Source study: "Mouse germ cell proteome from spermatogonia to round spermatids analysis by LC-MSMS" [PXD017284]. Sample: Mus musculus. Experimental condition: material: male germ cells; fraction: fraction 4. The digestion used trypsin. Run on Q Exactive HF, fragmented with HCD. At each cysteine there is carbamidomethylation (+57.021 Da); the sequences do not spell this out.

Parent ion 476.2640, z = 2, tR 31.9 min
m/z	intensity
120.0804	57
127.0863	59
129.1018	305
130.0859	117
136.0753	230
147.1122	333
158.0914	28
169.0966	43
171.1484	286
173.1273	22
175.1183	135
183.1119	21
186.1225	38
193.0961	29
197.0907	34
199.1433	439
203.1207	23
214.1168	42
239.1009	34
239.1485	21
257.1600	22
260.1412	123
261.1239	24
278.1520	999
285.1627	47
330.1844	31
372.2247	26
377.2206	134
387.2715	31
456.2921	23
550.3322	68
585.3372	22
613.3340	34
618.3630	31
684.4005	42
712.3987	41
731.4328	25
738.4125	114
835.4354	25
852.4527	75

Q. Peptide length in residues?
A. Its length is 8 residues.

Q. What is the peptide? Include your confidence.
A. VNSTYLVR, confident

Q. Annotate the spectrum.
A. 136.0753 -> imm. Y | 158.0914 -> y1-NH3+ | 175.1183 -> y1+ | 186.1225 -> a2+ | 197.0907 -> b2-NH3+ | 214.1168 -> b2+ | 257.1600 -> y2-NH3+ | 387.2715 -> y3+ | 550.3322 -> y4+ | 738.4125 -> y6+ | 835.4354 -> y7-NH3+ | 852.4527 -> y7+